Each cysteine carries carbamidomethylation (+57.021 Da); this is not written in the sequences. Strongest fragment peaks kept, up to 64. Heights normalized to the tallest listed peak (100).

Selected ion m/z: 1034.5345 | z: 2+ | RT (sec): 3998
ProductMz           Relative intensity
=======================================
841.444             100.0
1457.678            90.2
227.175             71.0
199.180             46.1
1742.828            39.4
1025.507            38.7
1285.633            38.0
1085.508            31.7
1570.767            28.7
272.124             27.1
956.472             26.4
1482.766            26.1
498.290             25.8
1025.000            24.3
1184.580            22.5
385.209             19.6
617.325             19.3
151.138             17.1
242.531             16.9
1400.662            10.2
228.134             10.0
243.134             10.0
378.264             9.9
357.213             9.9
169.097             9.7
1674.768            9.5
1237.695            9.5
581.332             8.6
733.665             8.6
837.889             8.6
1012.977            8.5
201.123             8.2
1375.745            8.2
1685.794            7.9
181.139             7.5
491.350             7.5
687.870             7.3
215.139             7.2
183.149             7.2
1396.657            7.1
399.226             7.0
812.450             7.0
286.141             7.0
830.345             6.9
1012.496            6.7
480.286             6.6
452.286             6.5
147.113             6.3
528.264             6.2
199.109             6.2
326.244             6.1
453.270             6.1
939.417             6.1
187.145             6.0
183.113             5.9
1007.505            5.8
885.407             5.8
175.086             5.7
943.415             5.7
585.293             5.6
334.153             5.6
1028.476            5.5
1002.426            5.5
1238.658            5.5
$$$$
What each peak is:
147.113,y(1)
480.286,y(4)
581.332,y(5)
841.444,y(7)
956.472,y(8)
1085.508,y(9)
1184.580,y(10)
1285.633,y(11)
1400.662,y(12)
1457.678,y(13)
1570.767,y(14)
1685.794,y(15)
1742.828,y(16)
227.175,b(2)
326.244,b(3)
498.290,b(5)
199.180,a(2)
1025.507,prec-18^2
183.113,internal-TV-18
201.123,internal-TV
272.124,internal-VGD
286.141,internal-GDI
385.209,internal-LVGD
Match: ILVGDIGDTVEDPYTSFVK
P(correct): 99%
Other possibilities: nothing close
Modified residues: none; Formula: C94H146N20O32; Theoretical neutral mass: 2067.0412 Da; Share of listed intensity explained: 65%; Protein match: Cofilin-2 (CFL2, Q9Y281); Residues: 55-73; Organism: Homo sapiens

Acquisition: Derived from Homo sapiens. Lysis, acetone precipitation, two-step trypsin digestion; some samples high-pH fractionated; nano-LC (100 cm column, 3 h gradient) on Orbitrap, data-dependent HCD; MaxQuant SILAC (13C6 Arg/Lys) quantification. Recorded for this sample: strain: HCA2-hTert; material: primary fibroblasts; genotype: wild type; treatment: heavy SILAC labeling (13C6 Arg, 13C6 Lys); time: 4 days of labeling; medium: SILAC MEM with 15% dialyzed FBS; setting: confluent quiescent culture; fraction: 4. The data were collected using HCD fragmentation.